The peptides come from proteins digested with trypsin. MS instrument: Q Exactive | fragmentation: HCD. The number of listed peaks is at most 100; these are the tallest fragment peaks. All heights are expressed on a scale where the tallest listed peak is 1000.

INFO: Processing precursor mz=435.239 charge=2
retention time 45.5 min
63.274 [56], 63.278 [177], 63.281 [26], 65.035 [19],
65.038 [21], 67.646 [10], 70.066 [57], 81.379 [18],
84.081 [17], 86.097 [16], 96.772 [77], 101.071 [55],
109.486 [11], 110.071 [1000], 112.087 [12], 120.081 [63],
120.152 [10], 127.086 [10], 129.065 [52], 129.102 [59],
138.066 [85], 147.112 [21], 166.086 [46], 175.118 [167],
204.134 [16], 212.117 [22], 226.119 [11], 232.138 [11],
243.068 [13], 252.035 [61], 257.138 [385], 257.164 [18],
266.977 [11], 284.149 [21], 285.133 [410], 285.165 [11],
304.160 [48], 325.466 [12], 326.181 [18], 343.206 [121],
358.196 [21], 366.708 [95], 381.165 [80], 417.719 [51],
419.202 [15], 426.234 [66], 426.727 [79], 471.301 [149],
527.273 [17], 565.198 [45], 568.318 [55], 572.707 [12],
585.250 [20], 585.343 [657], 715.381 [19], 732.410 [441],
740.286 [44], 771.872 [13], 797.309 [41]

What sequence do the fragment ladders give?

A precursor at m/z 435.239 with charge 2+ means a neutral mass of 868.463 Da.

y series, C-terminal residue first, counted from water plus a proton (19.018):
y1 175.118: +156.100 = R
y3 343.206: +168.088 = maybe A + P; order not shown
y4 471.301: +128.095 = K
y5 585.343: +114.042 = N
y6 732.410: +147.067 = F
From the last y ion up to MH+: 137.06 = H

b series, read from the N-terminus, starting from a proton (1.007):
b2 285.133: +284.126 = maybe F + H; order not shown
b4 527.273: +242.140 = maybe E + L/I, or K + N; order not shown
What is left from the last b ion to MH+ less water: 324.19 = residues not identified by this step

Partial sequence: HFNK[gap 168.088]R.

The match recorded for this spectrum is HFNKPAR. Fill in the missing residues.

PA accounts for the 168.088 gap (calc. 168.090).
Peptide mass: 868.467 Da (calculated).

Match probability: 99%
Assigned peaks: 175.12: y_1 +R; 343.21: y_3 +PA; 471.30: y_4 +K; 585.34: y_5 +N; 732.41: y_6 +F; 366.71: y_6^2; 285.13: b_2 +HF; 527.27: b_4 +NK; 326.18: y_3-NH3; 568.32: y_5-NH3; 715.38: y_6-NH3; 358.20: y_6-NH3^2; 381.17: b_3-H2O; 257.14: a_2; 426.23: precursor-H2O^2; 426.73: precursor-NH3^2; 70.07: imm P; 84.08: imm K-NH3; 110.07: imm H; 112.09: imm R-NH3; 120.08: imm F